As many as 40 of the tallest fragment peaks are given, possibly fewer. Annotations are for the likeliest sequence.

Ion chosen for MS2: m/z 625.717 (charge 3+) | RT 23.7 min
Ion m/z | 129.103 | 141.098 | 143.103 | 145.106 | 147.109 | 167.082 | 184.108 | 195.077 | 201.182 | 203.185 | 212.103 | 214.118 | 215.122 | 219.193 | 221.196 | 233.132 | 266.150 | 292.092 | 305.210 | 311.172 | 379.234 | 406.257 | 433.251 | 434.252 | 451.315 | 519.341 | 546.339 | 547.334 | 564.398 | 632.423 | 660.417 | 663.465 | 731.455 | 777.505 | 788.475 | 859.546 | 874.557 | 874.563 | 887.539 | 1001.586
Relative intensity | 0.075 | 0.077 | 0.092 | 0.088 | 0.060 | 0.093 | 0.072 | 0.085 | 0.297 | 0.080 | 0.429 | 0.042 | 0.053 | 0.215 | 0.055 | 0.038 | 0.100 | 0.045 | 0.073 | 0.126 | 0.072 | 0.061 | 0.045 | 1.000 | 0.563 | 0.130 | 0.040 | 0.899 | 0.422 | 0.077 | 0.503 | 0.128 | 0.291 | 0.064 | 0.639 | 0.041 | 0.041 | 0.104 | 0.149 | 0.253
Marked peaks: 451.315 [y1], 564.398 [y2], 663.465 [y3], 777.505 [y4], 874.563 [y5], 434.252 [b1], 547.334 [b2], 660.417 [b3], 731.455 [b4], 788.475 [b5], 887.539 [b6], 1001.586 [b7], 406.257 [a1], 519.341 [a2], 632.423 [a3], 859.546 [a6], 184.108 [NP-CO internal], 212.103 [NP internal], 214.118 [VN internal], 305.210 [cleaved tag]
Proposed peptide: (itraq8)-EIIAGVNPNVIK(itraq8), 0.99
Modified residues: an iTRAQ 8-plex tag on the N-terminus and an iTRAQ 8-plex tag on K12
Calculated mass: 1874.1451 Da
Bonds covered: 11 of 11
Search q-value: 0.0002
Source protein: Lipoxygenase (Ahy_A09g045487, A0A445BMH5)
Taxon: Arachis hypogaea
Residues the ladder does not order: none

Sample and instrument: Origin (species): Arachis hypogaea. Recorded for this sample: run type: fraction series; material: shell; extract: high-pH reversed-phase peptide fraction; itraq channels: mixed treatment conditions. Cleavage enzyme: trypsin. Acquisition instrument: TripleTOF 5600.